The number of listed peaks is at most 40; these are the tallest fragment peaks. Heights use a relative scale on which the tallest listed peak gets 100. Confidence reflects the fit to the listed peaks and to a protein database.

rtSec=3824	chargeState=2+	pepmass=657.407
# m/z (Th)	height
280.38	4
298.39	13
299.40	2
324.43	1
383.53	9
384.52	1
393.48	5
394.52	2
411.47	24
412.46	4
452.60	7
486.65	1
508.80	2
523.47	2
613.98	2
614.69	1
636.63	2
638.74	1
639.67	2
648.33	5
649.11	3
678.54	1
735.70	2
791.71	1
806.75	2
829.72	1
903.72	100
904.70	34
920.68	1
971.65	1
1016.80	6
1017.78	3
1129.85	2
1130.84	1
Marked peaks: y5 (523.47), y6 (636.63), y9 (903.72), y9++ (452.60), y10 (1016.80), y11 (1129.85), b3 (298.39), b4 (411.47), b8 (791.71), b3-H2O (280.38), b4-H2O (393.48), a4 (383.53), b4 13C (412.46), y9 13C (904.70), y10 13C (1017.78), y11 13C (1130.84)
Suggested sequence: SPLLPAVLEGLAK[Label:13C(6)]
Probability: 99%
Mods: a heavy SILAC label on K13 | Chemical formula: C55[13C]6H106N14O17 | Intensity explained: 87% | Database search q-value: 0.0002 | Protein: Nucleolar complex protein 3 homolog (NOC3L, Q8WTT2) | Protein's organism: Homo sapiens | Residues the ladder does not order: S1-P2, P5-V7, E9-K13

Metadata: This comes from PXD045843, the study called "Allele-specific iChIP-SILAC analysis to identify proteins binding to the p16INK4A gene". This one is from Homo sapiens. Sample details: strain: HCT116; material: cells; treatment: anti-FLAG immunoprecipitation (iChIP of p16INK4A locus). Enzyme: trypsin. Instrument: LTQ Orbitrap Velos (fragmentation by CID). Fragment tolerance: 0.5 m/z.